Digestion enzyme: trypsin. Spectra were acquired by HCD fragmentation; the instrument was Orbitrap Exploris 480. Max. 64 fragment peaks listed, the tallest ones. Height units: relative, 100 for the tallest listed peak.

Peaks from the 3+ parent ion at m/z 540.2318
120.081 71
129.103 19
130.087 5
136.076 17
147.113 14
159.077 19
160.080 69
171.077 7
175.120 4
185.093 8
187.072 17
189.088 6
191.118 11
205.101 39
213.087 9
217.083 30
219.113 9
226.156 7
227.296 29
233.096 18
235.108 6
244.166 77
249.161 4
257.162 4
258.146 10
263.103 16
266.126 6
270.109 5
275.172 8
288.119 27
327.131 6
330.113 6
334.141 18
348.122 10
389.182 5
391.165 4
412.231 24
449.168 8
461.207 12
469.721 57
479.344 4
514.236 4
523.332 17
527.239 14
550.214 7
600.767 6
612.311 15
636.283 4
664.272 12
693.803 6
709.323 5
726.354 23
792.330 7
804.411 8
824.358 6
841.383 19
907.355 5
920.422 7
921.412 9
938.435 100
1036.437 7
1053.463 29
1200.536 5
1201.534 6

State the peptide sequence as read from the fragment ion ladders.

The neutral mass is 1617.674 Da for the 3+ precursor at m/z 540.2318.

y ions in order from the C-terminus, measured from water plus a proton (19.018):
y1 147.113: +128.095 = K
y2 275.172: +128.059 = Q
y3 412.231: +137.059 = H
y5 612.311: +200.080 = a gap that fits A + E (order open)
y6 726.354: +114.043 = N
y7 841.383: +115.029 = D
y8 938.435: +97.052 = P
y9 1053.463: +115.028 = D
y10 1200.536: +147.073 = F
The gap from the last y ion to the whole peptide (MH+) is 418.14, which corresponds to an unassigned stretch

b ions read from the N-terminal end; the starting point is a proton (1.007):
b2 233.096: +232.089 = a gap that fits M + T (order open)
b3 348.122: +115.026 = D

Joining the ladders at b 348.122 and y 1200.536: 71.03 = A

Result: <232.089>DAFDPDN<200.080>HQK, incomplete where a mass is shown.

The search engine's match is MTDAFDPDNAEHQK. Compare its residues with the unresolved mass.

MT accounts for the 232.089 gap (calc. 232.088).
AE accounts for the 200.080 gap (calc. 200.080).
Calculated mass 1617.673 Da; observed 1617.674 Da.

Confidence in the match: secure, 99%
Peak annotations: 120.081 [immonium F] | 129.103 [y1-H2O+] | 130.087 [y1-NH3+] | 147.113 [y1+] | 159.077 [int(DA-CO)] | 185.093 [int(DP-CO)] | 187.072 [int(DA)] | 189.088 [int(TD-CO)] | 191.118 [int(AF-CO)] | 205.101 [a2+] | 213.087 [int(DP)] | 217.083 [int(TD)] | 219.113 [int(AF)] | 233.096 [b2+] | 235.108 [int(FD-CO)] | 257.162 [y2-H2O+] | 258.146 [y2-NH3+] | 263.103 [int(FD)] | 266.126 [int(HQ)] | 270.109 [int(TDA-H2O)] | 275.172 [y2+] | 288.119 [int(TDA)] | 327.131 [int(PDN)] | 330.113 [b3-H2O+] | 334.141 [int(DAF)] | 348.122 [b3+] | 412.231 [y3+] | 449.168 [int(DAFD)] | 461.207 [y8-NH3++] | 469.721 [y8++] | 527.239 [y9++] | 600.767 [y10++] | 612.311 [y5+] | 636.283 [y11++] | 664.272 [int(PDNAEH)] | 693.803 [y12++] | 709.323 [y6-NH3+] | 726.354 [y6+] | 824.358 [y7-NH3+] | 841.383 [y7+] | 920.422 [y8-H2O+] | 921.412 [y8-NH3+] | 938.435 [y8+] | 1036.437 [y9-NH3+] | 1053.463 [y9+] | 1200.536 [y10+] | 1201.534 [y10+ iso1]